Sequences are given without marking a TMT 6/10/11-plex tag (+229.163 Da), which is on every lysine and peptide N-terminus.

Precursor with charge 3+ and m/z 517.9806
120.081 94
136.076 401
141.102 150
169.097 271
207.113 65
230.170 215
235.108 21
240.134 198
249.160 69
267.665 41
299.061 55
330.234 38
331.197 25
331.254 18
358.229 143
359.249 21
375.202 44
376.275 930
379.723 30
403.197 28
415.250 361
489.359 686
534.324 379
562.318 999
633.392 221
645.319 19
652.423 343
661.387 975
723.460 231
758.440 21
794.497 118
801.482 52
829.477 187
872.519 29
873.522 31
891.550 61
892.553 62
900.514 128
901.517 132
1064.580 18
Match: QGFVPAAYIK (almost certain)
Monoisotopic mass: 1550.9226 Da | Share of listed intensity explained: 96% | Bond coverage: 9 of 9 | Protein match: Spectrin alpha chain (alpha-Spec, P13395) | Protein's organism: Drosophila melanogaster | Observed mass: 1550.920 Da | Residues the ladder does not order: none
Annotation: y1 376.275, y2 489.359, y3 652.423, y4 723.460, y5 794.497, y6 891.550, b1 358.229, b2 415.250, b3 562.318, b4 661.387, b5 758.440, b6 829.477, b7 900.514, y1-NH3 359.249, a1 330.234, a3 534.324, a4 633.392, a6 801.482, a7 872.519, internal-PA-CO 141.102, internal-PA 169.097, internal-AY-CO 207.113, internal-AY 235.108, internal-PAA 240.134, internal-PAAY 403.197, immonium F 120.081, immonium Y 136.076, whole tag 230.170, a7 M+1 873.522, y6 M+1 892.553, b7 M+1 901.517

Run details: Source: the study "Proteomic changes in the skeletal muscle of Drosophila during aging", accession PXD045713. The sample was sourced from Drosophila melanogaster. Sample details: run type: fraction series; strain: w1118; material: thorax (skeletal muscle), male; mixed conditions: age 1 week and 8 weeks; fraction: 8. The proteins were cleaved with trypsin. The instrument in this experiment was Orbitrap Fusion; ions were fragmented by HCD.